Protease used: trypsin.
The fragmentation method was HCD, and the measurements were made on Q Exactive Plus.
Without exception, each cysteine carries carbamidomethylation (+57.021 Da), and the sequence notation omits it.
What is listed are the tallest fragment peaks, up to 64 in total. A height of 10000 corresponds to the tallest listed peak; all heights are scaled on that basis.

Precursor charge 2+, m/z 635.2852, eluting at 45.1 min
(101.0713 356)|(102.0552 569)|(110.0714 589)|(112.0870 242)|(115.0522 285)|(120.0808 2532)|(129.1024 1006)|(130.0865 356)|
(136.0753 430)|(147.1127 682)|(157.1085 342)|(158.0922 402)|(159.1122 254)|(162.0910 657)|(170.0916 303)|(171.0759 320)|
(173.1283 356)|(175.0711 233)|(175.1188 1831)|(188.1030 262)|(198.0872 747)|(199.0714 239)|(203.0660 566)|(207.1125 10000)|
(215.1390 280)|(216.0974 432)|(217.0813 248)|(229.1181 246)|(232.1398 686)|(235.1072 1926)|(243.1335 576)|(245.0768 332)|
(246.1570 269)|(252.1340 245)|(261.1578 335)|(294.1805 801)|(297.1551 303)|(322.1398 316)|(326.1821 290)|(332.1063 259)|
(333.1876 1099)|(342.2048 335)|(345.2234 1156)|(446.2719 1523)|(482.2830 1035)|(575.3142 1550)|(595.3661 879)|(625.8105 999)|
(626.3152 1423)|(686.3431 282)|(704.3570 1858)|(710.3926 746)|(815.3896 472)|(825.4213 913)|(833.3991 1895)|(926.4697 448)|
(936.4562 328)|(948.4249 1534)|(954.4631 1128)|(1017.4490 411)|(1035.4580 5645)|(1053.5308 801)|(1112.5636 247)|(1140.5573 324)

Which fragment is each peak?
y1: 175.12
y2: 232.14
y3: 333.19
y4: 446.27
y5: 575.31
y6: 704.36
y7: 833.40
y8: 948.42
y9: 1035.46
b2: 235.11
b3: 322.14
y1-H2O: 157.11
y1-NH3: 158.09
y6-H2O: 686.34
y7-H2O: 815.39
y9-H2O: 1017.45
a2: 207.11
int SD-CO: 175.07
int SD: 203.07
int LT: 215.14
int DE-CO: 217.08
int EL: 243.13
int DE: 245.08
int SDE: 332.11
imm(E): 102.06
imm(R-NH3): 112.09
imm(F): 120.08

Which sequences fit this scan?
  SFSDEEELTGR (prob. 99%)

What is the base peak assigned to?
Ion a2 is the peak at m/z 207.1125: the first 2 residues (SF), charge 1+, minus CO.